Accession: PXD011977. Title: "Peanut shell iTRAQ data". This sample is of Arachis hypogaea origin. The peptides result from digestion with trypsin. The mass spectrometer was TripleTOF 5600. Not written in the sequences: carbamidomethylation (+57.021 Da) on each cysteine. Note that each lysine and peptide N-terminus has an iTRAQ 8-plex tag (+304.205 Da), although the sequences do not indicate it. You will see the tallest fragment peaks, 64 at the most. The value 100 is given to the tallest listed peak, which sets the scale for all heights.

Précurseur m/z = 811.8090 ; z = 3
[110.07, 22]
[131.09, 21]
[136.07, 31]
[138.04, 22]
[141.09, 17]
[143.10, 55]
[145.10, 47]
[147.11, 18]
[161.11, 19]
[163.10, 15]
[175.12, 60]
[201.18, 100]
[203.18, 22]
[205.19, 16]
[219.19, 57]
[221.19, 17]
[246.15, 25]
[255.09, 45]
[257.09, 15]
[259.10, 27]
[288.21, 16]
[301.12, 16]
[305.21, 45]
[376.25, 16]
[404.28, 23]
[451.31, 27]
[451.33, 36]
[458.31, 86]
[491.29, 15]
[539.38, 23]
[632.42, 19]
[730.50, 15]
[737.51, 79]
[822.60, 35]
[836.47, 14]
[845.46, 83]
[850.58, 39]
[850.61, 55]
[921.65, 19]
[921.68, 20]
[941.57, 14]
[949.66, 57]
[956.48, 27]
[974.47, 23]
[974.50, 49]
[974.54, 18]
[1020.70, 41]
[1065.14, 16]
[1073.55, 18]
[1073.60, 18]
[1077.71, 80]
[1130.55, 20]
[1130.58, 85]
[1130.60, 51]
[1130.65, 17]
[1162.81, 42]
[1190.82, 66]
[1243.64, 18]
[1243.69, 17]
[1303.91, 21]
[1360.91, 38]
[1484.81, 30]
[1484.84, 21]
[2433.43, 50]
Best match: KLVAGLLGVESGQDAVIR
ID confidence: near certain
Elemental formula: C94[13C]14H189N29[15N]2O31 | Monoisotopic mass: 2432.4576 Da | Bond coverage: 13 of 17 | Residues whose order the peaks leave open: S11-D14, A15-V16
Peak identities:
- 458.31: y(4)
- 1130.58: y(11)
- 845.46: y(8)
- 1077.71: b(5)
- 737.51: b(1)
- 1190.82: b(6)
- 175.12: y(1)
- 949.66: b(3)
- 850.61: b(2)
- 974.50: y(9)
- 1162.81: a(6)
- 1020.70: b(4)
- 1360.91: b(8)
- 822.60: a(2)
- 1484.81: y(15)
- 956.48: y(9)-H2O
- 1303.91: b(7)
- 921.68: a(3)
- 1243.64: y(12)
- 1073.55: y(10)
- 301.12: internal-GQD
- 288.21: y(2)
- 1065.14: b(16)-NH3(2+)
- 730.50: b(9)(2+)